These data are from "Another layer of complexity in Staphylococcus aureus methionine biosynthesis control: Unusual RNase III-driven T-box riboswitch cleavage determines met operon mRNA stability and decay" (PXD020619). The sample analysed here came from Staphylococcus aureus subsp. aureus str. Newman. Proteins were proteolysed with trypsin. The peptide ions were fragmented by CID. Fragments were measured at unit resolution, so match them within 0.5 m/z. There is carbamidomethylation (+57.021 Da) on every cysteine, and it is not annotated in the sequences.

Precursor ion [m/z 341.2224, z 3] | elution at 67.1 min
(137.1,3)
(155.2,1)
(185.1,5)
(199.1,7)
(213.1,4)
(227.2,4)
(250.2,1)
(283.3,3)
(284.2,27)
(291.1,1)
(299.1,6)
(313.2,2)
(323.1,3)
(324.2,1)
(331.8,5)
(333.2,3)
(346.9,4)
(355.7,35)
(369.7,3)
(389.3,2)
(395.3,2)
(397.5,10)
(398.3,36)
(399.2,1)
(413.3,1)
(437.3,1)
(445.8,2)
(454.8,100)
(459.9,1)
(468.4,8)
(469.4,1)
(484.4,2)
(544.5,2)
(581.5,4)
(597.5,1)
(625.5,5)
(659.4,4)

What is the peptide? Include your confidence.
1) ILK[+8.0142]DFIVR[+10.0083] (99%)

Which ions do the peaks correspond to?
[(185.1, "y1"), (284.2, "y2"), (659.4, "y5"), (398.3, "y6^2"), (454.8, "y7^2"), (227.2, "b2"), (625.5, "b5"), (313.2, "b5^2"), (389.3, "y6-H2O^2")]

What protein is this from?
Isoleucine--tRNA ligase (ileS, A6QG93), residues 72 to 79.

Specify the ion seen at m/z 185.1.
Assignment for m/z 185.1: y1, i.e. the last residue (R), charge 1+.